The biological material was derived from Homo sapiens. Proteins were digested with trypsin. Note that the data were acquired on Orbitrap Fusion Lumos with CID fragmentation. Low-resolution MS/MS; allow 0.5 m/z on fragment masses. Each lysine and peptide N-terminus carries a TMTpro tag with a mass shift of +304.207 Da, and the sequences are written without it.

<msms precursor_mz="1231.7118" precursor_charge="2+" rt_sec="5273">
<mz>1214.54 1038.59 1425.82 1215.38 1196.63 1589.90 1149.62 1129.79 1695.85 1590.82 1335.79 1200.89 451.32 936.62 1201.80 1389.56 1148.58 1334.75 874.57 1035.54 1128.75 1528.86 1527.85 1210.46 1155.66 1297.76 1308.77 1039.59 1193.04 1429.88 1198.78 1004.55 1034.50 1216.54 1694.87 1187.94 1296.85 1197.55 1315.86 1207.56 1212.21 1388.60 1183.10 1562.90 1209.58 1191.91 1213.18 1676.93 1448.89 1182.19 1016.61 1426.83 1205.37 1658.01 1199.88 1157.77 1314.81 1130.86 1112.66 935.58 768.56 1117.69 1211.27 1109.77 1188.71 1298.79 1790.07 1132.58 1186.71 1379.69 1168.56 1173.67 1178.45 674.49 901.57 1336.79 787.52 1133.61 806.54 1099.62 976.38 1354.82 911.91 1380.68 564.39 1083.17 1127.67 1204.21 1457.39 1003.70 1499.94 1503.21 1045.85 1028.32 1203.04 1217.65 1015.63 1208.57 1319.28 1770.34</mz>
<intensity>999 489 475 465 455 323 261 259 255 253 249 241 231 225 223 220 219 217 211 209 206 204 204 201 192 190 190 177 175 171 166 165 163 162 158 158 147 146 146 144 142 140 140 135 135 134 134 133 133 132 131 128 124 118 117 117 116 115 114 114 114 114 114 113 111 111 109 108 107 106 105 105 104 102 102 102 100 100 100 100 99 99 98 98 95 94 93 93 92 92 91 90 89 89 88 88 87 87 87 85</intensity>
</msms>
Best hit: ALNALNNLSVNVENQIK
Probability correct: 0.99
Modified residues: only the fixed ones
Theoretical neutral mass: 2461.4150 Da
Precursor error: -2.4 ppm
Measured neutral mass: 2461.409 Da
Residues whose order the peaks leave open: A1-A4, S9-V10, N14-Q15
Peak identities:
451.32 → y1
564.39 → y2
806.54 → y4
935.58 → y5
1034.50 → y6
1148.58 → y7
1334.75 → y9
674.49 → b4
787.52 → b5
901.57 → b6
1015.63 → b7
1128.75 → b8
1314.81 → b10
1527.85 → b12
1016.61 → y6-H2O
1297.76 → b10-NH3
1298.79 → b10-NH3 isotope
1528.86 → b12 isotope